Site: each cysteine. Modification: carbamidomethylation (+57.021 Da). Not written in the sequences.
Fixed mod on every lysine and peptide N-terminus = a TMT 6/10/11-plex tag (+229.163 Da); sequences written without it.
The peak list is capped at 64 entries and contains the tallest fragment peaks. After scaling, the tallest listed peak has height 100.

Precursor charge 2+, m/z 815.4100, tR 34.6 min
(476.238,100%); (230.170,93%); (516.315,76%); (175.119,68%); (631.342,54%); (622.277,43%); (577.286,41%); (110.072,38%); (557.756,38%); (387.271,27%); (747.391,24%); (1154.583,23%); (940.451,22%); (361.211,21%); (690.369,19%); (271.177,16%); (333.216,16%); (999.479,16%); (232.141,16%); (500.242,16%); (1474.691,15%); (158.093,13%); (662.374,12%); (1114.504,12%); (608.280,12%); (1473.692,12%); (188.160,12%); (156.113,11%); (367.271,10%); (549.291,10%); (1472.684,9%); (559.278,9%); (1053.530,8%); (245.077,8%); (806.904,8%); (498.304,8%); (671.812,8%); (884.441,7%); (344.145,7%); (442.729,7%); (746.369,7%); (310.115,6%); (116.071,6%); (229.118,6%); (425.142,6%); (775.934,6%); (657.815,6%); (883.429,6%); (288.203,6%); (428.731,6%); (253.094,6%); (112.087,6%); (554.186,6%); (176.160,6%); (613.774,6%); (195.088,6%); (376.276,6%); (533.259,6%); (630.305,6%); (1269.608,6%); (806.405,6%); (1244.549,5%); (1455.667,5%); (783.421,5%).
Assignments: 110.072 immonium H; 112.087 immonium R-NH3; 158.093 y(1)-NH3; 175.119 y(1); 195.088 internal-GH; 229.118 internal-EV; 230.170 tag ion; 245.077 internal-DE; 253.094 internal-HD; 271.177 y(2)-NH3; 288.203 y(2); 310.115 internal-GHD; 333.216 a(1); 344.145 internal-DEV; 361.211 b(1); 387.271 y(3); 425.142 internal-GHDD; 442.729 b(6)++; 476.238 b(2); 498.304 y(4)-H2O; 500.242 b(7)++; 516.315 y(4); 549.291 a(3); 557.756 b(8)++; 559.278 b(3)-H2O; 577.286 b(3); 622.277 b(9)++; 631.342 y(5); 662.374 a(4); 671.812 b(10)++; 690.369 b(4); 746.369 y(6); 747.391 b(5); 806.405 parent-H2O++; 806.904 parent-NH3++; 883.429 y(7); 940.451 y(8); 999.479 b(7); 1053.530 y(9); 1114.504 b(8); 1154.583 y(10); 1269.608 y(11)
Assignment: MDTIGHDDEVIR - very strong, 99%
Modified residues: only the fixed ones
Explained intensity: 84%
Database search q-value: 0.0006
Observed mass: 1628.805 Da

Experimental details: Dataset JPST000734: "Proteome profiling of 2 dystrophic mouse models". The sample comes from Mus musculus. Sample details: strain: C57BL/6 background; material: tibialis anterior muscle; health: mixed: healthy and Duchenne muscular dystrophy models; multiplexed genotypes: wild type, mdx, mdx52 (3 mice each); fraction: IEF fraction 24. Enzyme: trypsin. Instrument used: Q Exactive. Fragmentation used: HCD.